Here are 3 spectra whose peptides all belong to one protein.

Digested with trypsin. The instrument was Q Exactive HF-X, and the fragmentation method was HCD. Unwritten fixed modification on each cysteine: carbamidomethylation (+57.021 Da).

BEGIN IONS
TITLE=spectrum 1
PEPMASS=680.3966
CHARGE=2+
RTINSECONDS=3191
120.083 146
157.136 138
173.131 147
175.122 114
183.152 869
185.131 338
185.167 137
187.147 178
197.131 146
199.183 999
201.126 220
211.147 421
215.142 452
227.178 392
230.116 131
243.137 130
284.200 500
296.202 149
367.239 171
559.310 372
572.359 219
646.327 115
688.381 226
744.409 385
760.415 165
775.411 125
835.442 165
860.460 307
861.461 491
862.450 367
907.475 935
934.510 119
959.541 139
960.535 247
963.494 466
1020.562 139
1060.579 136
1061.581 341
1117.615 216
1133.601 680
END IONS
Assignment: IIGLTSSPEALMK
Match confidence: 90%
Alternatives: -
Labelled peaks:
mz,ion
199.18,a2
227.18,b2
284.20,b3
688.38,y6
775.41,y7
862.45,y8
963.49,y9
1133.60,y11

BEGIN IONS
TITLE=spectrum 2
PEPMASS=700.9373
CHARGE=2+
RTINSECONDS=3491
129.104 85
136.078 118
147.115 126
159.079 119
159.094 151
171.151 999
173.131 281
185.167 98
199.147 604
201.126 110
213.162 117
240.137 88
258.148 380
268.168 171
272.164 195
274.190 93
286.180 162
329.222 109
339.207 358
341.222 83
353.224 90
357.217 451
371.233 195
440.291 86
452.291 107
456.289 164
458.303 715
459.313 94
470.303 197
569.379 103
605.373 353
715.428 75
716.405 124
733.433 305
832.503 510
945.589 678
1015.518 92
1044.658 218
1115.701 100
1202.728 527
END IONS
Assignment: VVSAVLVQFPTLK
Match confidence: 99%
Alternatives: -
Labelled peaks:
mz,ion
129.10,y1-H2O
147.12,y1
159.08,SA internal
171.15,a2
185.17,VL-CO internal
199.15,b2
213.16,VL internal
240.14,VSA-H2O internal
258.15,VSA internal
268.17,b3-H2O
286.18,b3
329.22,a4
339.21,b4-H2O
341.22,LVQ internal
357.22,b4
371.23,SAVL internal
440.29,y4-H2O
456.29,b5
458.30,y4
569.38,b6
605.37,y5
715.43,y6-H2O
716.41,y6-NH3
733.43,y6
832.50,y7
945.59,y8
1044.66,y9
1115.70,y10
1202.73,y11

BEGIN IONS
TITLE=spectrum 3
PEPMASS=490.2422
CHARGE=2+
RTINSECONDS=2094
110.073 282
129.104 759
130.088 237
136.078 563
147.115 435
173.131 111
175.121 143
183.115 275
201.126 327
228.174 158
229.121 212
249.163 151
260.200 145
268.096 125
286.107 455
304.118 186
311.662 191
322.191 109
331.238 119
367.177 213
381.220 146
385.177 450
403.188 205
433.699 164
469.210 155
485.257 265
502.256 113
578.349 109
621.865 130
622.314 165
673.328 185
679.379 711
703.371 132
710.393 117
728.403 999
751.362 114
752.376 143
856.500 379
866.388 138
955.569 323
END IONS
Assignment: LDEHYFR
Match confidence: 99%
Alternatives: -
Labelled peaks:
mz,ion
110.07,imm H
136.08,imm Y
175.12,y1
201.13,a2
229.12,b2
311.66,y4 2+
322.19,y2
367.18,y5-H2O 2+
403.19,b6 2+
433.70,y6 2+
485.26,y3
622.31,y4
751.36,y5
866.39,y6

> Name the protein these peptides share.
Putative pyruvate, phosphate dikinase regulatory protein (RAK27_04900, A0AAW9K2M5, Carnobacterium maltaromaticum).

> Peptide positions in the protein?
VVSAVLVQFPTLK (21-33), LDEHYFR (116-122), IIGLTSSPEALMK (194-206).

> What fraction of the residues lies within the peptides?
Coverage = 33/266 residues = 12%.